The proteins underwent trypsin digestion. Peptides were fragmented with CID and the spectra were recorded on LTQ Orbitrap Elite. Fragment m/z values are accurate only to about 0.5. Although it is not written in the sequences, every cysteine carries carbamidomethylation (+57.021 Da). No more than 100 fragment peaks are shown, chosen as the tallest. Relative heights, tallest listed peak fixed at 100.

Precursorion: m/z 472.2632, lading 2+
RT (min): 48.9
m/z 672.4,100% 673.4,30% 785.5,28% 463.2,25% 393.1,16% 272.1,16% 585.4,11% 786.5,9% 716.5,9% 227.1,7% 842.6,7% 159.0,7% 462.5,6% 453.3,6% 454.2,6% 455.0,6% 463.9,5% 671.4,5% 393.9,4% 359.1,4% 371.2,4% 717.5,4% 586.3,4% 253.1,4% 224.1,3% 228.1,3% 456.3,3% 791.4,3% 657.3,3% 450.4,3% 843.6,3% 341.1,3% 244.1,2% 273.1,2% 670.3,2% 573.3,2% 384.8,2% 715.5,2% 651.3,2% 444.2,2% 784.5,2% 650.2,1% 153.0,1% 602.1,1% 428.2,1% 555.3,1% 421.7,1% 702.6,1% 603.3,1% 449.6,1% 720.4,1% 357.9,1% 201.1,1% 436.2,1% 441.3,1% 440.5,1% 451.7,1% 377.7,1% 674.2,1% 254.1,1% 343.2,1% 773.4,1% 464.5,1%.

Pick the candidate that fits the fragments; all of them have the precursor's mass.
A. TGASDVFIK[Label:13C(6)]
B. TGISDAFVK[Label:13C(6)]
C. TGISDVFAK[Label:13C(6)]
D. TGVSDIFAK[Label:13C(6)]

Chosen: C (TGISDVFAK[Label:13C(6)]). Counting the matched b and y ions gives 8 for A, 11 for B, 15 for C and 11 for D.

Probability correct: 99%
Ion assignments: 672.4 y6, 673.4 y6 M+1, 785.5 y7, 463.2 precursor-H2O++, 393.1 y7++, 272.1 b3, 585.4 y5, 786.5 y7 M+1, 842.6 y8, 159.0 b2, 453.3 y4-NH3, 359.1 b4, 371.2 y3, 586.3 y5 M+1, 224.1 y2, 791.4 b8, 843.6 y8 M+1, 341.1 b4-H2O